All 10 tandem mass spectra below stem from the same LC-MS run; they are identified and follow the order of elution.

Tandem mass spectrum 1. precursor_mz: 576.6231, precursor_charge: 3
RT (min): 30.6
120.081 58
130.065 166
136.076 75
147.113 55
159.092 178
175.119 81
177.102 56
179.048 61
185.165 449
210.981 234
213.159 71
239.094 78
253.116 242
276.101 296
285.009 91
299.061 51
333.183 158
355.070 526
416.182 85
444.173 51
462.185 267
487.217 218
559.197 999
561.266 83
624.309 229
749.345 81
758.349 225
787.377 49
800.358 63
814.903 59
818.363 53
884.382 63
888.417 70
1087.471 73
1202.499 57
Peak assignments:
147.113  y1
333.183  y3
624.309  y6
787.377  y7
888.417  y8
758.349  y15^2
814.903  y16^2
213.159  b2
749.345  y15-18^2
185.165  a2
120.081  immonium F
136.076  immonium Y
Possible peptides:
#1 VIGFTGGAHTYPGHADK	fairly confident
Precursor error: +2.7 ppm
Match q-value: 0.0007
Residues the ladder does not order: G3-H9, P12-H14, A15-D16

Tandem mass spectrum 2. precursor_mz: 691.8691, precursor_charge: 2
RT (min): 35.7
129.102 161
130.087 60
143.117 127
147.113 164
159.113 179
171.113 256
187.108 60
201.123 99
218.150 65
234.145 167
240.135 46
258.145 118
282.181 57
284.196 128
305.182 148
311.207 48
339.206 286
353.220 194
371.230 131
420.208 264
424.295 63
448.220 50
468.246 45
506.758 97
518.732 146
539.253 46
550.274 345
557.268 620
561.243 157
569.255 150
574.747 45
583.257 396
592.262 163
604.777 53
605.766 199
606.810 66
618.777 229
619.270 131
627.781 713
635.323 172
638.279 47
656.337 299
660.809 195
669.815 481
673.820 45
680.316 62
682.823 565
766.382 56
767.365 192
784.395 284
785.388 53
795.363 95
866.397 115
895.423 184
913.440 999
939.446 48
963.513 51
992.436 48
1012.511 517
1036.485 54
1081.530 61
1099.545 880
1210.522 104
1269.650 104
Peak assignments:
147.113  y1
234.145  y2
305.182  y3
420.208  y4
557.268  y5
656.337  y6
784.395  y7
913.440  y8
1012.511  y9
506.758  y9^2
1099.545  y10
550.274  y10^2
606.810  y11^2
1269.650  y12
635.323  y12^2
171.113  b2
284.196  b3
371.230  b4
963.513  b9
129.102  y1-18
130.087  y1-17
539.253  y5-18
766.382  y7-18
767.365  y7-17
895.423  y8-18
448.220  y8-18^2
1081.530  y10-18
353.220  b4-18
143.117  a2
159.113  SV-28 internal
187.108  SV internal
201.123  LS internal
240.135  GLS-18 internal
258.145  GLS internal
Possible peptides:
#1 LGLSVEQVHDASK	confident
Precursor error: +2.5 ppm
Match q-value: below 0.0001
Residues the ladder does not order: none

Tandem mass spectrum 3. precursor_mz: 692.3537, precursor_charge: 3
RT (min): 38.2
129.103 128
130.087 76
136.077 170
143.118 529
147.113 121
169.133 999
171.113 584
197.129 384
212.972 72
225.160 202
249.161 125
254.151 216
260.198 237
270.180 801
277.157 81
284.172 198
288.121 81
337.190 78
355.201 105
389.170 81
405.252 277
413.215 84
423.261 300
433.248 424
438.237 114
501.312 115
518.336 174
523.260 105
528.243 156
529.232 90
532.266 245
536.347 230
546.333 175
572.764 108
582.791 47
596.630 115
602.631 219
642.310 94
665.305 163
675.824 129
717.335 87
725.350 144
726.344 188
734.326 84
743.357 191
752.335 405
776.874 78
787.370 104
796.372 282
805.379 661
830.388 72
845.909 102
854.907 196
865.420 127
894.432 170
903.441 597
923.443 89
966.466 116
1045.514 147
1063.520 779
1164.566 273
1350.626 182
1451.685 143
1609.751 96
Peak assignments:
147.113  y1
284.172  y2
413.215  y3
528.243  y4
665.305  y5
752.335  y6
865.420  y7
966.466  y8
1063.520  y9
532.266  y9^2
1164.566  y10
582.791  y10^2
1350.626  y12
675.824  y12^2
1451.685  y13
726.344  y13^2
776.874  y14^2
1609.751  y15
805.379  y15^2
854.907  y16^2
903.441  y17^2
602.631  y17^3
171.113  b2
270.180  b3
129.103  y1-18
130.087  y1-17
734.326  y6-18
1045.514  y9-18
523.260  y9-18^2
717.335  y13-18^2
796.372  y15-18^2
845.909  y16-18^2
894.432  y17-18^2
143.118  a2
169.133  VP-28 internal
197.129  VP internal
254.151  PVG internal
288.121  TGE internal
355.201  PVGT internal
389.170  TTGE internal
Possible peptides:
#1 GLVPVGTTGETPTLSHDEHK	confident
Precursor error: +3.0 ppm
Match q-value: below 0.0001
Residues the ladder does not order: G1-L2, G9-E10

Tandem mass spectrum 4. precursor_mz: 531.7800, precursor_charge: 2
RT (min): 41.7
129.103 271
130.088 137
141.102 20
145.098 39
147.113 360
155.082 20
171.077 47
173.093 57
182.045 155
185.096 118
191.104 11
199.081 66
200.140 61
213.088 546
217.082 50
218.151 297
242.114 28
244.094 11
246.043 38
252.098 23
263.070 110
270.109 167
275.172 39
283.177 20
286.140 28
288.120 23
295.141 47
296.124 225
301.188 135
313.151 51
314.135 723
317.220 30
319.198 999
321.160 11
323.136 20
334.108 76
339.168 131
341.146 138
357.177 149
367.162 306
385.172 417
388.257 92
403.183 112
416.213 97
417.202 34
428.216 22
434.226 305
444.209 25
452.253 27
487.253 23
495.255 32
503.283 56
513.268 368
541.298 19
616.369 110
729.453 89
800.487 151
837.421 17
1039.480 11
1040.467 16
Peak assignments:
147.113  y1
317.220  y3
388.257  y4
503.283  y5
616.369  y6
729.453  y7
800.487  y8
263.070  b2
334.108  b3
129.103  y1-18
130.088  y1-17
270.109  b3-64
Possible peptides:
#1 DM(ox)AIIDAGLK	confident
Precursor error: +2.6 ppm
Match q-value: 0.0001
Residues the ladder does not order: D1-M2, G8-L9

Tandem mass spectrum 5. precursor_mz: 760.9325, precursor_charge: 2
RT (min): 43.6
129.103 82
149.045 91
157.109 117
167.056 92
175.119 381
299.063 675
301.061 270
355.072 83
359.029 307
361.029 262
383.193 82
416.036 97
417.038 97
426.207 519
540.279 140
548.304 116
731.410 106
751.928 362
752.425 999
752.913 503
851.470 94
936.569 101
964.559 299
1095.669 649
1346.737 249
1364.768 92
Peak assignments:
175.119  y1
1095.669  y10
1364.768  y13
426.207  b4
851.470  b8
964.559  b9
1346.737  b13
157.109  y1-18
540.279  y5-17
936.569  a9
751.928  p-18^2
752.425  p-17^2
383.193  PVGE internal
Possible peptides:
#1 RPGDAQIIIPVGER	fairly confident
Precursor error: +2.2 ppm
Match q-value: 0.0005
Residues the ladder does not order: P2-D4, A5-I8, P10-E13

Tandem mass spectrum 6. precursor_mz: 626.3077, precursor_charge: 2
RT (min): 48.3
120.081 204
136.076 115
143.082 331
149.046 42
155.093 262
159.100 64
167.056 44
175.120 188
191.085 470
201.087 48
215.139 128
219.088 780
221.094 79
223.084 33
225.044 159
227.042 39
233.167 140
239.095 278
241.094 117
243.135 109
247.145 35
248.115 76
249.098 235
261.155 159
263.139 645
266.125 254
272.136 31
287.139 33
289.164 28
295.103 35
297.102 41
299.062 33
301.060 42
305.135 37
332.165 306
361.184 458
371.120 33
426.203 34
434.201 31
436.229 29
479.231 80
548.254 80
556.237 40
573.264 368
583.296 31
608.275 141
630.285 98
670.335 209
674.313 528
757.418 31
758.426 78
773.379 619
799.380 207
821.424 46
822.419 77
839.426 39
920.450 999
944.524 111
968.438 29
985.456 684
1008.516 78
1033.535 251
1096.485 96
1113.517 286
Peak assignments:
175.120  y1
361.184  y3
573.264  y5
287.139  y5^2
674.313  y6
773.379  y7
920.450  y8
1033.535  y9
332.165  b3
479.231  b4
556.237  y5-17
191.085  a2
120.081  immonium F
Possible peptides:
#1 SMIFVTPDGER	confident
Precursor error: +3.5 ppm
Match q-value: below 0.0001
Residues the ladder does not order: S1-M2, P7-D8, G9-E10

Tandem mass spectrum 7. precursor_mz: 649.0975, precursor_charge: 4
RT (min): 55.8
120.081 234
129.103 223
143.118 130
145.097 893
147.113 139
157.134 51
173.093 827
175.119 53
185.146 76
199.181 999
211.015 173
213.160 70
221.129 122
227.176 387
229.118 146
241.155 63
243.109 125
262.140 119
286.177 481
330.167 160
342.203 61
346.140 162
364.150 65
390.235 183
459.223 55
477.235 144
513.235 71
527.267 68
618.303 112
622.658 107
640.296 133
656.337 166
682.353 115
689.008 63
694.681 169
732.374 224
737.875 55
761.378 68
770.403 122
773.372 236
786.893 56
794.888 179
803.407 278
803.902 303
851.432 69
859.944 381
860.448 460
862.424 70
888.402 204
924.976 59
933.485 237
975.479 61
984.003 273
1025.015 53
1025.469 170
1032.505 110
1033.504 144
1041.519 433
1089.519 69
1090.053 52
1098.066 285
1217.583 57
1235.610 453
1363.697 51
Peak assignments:
147.113  y1
262.140  y2
390.235  y3
773.372  y7
888.402  y8
1025.469  y9
513.235  y9^2
1235.610  y11
618.303  y11^2
1363.697  y12
682.353  y12^2
803.407  y14^2
859.944  y15^2
933.485  y16^2
622.658  y16^3
984.003  y17^2
656.337  y17^3
1041.519  y18^2
694.681  y18^3
1098.066  y19^2
732.374  y19^3
173.093  b2
286.177  b3
129.103  y1-18
1217.583  y11-18
737.875  y13-17^2
794.888  y14-17^2
851.432  y15-17^2
924.976  y16-17^2
975.479  y17-17^2
1032.505  y18-18^2
145.097  a2
199.181  II-28 internal
227.176  II internal
229.118  LD internal
243.109  NQ internal
330.167  LDT internal
342.203  ILD internal
346.140  DTF-18 internal
364.150  DTF internal
477.235  LDTF internal
120.081  immonium F
803.902  y14^2 M+1
860.448  y15^2 M+1
Possible peptides:
#1 TAIILDTFLNQKPIHDNGPDKDK	confident
Precursor error: +2.4 ppm
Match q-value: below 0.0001
Residues the ladder does not order: T1-A2, N10-Q11, P13-I14, N17-D20

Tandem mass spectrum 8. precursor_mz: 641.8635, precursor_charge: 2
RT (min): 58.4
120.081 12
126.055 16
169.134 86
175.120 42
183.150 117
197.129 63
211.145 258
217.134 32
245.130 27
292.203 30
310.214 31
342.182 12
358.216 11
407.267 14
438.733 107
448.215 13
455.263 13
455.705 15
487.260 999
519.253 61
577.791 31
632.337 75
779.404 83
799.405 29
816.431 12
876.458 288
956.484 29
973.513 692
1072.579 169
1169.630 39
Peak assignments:
175.120  y1
448.215  y4
519.253  y5
632.337  y6
779.404  y7
876.458  y8
438.733  y8^2
973.513  y9
487.260  y9^2
1072.579  y10
1169.630  y11
211.145  b2
310.214  b3
407.267  b4
956.484  y9-17
292.203  b3-18
183.150  a2
169.134  PV-28 internal
197.129  PV internal
217.134  PF-28 internal
245.130  PF internal
342.182  PPF internal
358.216  PFI internal
455.263  PPFI internal
120.081  immonium F
Possible peptides:
#1 IPVPPFIASGER	confident
Precursor error: +3.4 ppm
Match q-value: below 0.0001
Residues the ladder does not order: S9-E11

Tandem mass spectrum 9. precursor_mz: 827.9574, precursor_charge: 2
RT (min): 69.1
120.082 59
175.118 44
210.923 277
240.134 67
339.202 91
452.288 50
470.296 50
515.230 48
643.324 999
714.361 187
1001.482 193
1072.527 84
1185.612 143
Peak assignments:
643.324  y6
714.361  y7
1001.482  y10
1072.527  y11
1185.612  y12
470.296  b5
240.134  b3-18
339.202  b4-18
452.288  b5-18
Possible peptides:
#1 GISVILAGMVAPPNMGK	fairly confident
Precursor error: +3.4 ppm
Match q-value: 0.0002
Residues the ladder does not order: G1-I5, G8-V10, P12-K17

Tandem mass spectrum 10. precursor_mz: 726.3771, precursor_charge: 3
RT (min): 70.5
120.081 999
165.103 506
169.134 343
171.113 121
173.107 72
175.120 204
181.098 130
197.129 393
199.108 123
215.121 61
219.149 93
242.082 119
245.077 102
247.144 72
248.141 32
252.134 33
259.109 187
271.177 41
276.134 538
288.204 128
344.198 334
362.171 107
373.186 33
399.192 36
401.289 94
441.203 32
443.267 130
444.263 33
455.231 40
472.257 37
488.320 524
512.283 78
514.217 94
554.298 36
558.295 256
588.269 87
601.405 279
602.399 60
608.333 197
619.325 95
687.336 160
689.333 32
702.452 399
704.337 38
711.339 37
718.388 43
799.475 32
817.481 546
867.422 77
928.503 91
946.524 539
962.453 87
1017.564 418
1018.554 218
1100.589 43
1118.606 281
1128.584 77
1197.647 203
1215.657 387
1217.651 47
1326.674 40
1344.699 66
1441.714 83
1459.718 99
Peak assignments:
175.120  y1
288.204  y2
401.289  y3
488.320  y4
601.405  y5
702.452  y6
817.481  y7
946.524  y8
1017.564  y9
1118.606  y10
1215.657  y11
608.333  y11^2
1344.699  y12
1459.718  y13
276.134  b2
373.186  b3
472.257  b4
619.325  b5
718.388  b6
962.453  b8
271.177  y2-17
799.475  y7-18
928.503  y8-18
1100.589  y10-18
1197.647  y11-18
1326.674  y12-18
1441.714  y13-18
259.109  b2-17
455.231  b4-17
248.141  a2
444.263  a4
169.134  PV-28 internal
171.113  PT-28 internal
181.098  PT-18 internal
197.129  PV internal
199.108  PT internal
219.149  VF-28 internal
245.077  DE internal
247.144  VF internal
344.198  PVF internal
362.171  FVD internal
443.267  PVFV internal
514.217  PTAED internal
558.295  PVFVD internal
687.336  PVFVDE internal
120.081  immonium F
Possible peptides:
#1 FQPVFVDEPTAEDTISILR	confident
Precursor error: +2.0 ppm
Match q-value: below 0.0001
Residues the ladder does not order: F1-Q2

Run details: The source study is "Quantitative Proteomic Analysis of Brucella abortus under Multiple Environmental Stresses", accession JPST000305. Organism(s): Brucella abortus. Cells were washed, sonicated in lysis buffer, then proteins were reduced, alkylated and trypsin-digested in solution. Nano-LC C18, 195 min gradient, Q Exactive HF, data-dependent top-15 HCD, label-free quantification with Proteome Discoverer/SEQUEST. Enzymatic digestion was performed using trypsin.